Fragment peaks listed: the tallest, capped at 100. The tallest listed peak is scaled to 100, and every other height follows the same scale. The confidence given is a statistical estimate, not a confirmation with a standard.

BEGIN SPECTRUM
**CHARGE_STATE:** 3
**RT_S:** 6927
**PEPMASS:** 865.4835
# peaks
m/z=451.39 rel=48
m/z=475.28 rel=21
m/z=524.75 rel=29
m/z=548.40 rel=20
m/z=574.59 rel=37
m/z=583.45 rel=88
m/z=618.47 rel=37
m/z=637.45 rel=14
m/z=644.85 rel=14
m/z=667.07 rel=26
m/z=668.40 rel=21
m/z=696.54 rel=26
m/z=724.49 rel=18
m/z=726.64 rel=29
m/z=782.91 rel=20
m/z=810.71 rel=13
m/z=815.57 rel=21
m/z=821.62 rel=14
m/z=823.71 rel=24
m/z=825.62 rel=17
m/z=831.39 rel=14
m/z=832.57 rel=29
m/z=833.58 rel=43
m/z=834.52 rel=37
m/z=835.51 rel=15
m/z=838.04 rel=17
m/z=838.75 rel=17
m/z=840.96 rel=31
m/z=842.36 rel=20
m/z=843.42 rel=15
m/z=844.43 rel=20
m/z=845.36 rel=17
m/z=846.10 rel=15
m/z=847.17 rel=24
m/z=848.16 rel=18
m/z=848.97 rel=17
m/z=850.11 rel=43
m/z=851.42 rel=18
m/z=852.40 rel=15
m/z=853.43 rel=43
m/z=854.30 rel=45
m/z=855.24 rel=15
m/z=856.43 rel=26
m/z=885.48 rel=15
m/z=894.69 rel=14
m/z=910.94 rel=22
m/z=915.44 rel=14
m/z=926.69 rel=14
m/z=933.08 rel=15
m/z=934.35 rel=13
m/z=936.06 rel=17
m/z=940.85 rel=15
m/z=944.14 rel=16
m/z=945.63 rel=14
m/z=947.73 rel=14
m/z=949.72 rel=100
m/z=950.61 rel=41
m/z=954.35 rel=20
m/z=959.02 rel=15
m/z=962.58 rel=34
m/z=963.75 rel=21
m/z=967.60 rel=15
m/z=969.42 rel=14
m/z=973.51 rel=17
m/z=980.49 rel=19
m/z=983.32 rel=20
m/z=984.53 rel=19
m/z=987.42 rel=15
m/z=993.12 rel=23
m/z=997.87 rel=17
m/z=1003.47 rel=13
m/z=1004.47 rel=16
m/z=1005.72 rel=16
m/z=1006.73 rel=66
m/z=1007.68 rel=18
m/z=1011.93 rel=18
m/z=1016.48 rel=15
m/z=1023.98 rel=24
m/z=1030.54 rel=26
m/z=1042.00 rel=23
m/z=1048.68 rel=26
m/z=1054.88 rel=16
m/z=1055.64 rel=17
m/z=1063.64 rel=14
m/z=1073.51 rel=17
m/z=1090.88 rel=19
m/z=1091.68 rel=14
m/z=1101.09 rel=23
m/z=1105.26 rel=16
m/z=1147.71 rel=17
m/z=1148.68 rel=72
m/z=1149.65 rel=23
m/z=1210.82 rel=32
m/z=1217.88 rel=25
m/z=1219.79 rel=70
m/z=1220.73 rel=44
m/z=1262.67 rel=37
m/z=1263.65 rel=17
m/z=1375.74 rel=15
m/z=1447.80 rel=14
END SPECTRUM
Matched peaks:
574.59: y10²⁺ or b8²⁺
583.45: y5
618.47: b3
667.07: y12²⁺
696.54: y6
815.57: y7-H2O
823.71: y15²⁺
833.58: y7
945.63: y8-NH3
962.58: y8
963.75: y8 M+1
1006.73: b16²⁺
1048.68: b7
1091.68: y9
1147.71: b8
1148.68: y10
1149.65: y10 M+1
1210.82: b20²⁺
1219.79: y11
1220.73: y11 M+1
1262.67: b9
1263.65: b9 M+1
1375.74: b10
1447.80: y13
Possible identities:
1. (+304.21)-SIITDDVVDIAGEEHLPVLVR - secure, 99%
Chemical formula: C109[13C]7H193N27[15N]2O37 | Mass error: -0.0 ppm | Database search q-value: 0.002 | Taxon: Homo sapiens | Measured neutral mass: 2593.429 Da

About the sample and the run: The biological material was derived from Homo sapiens. Experimental condition: strain: HEK293T; material: cultured cells; extract: AHA-labelled newly synthesized proteins, streptavidin enrichment. Proteolytic enzyme: trypsin. Acquired on Orbitrap Fusion Lumos with CID. Expect fragment mass errors of up to 0.5 m/z.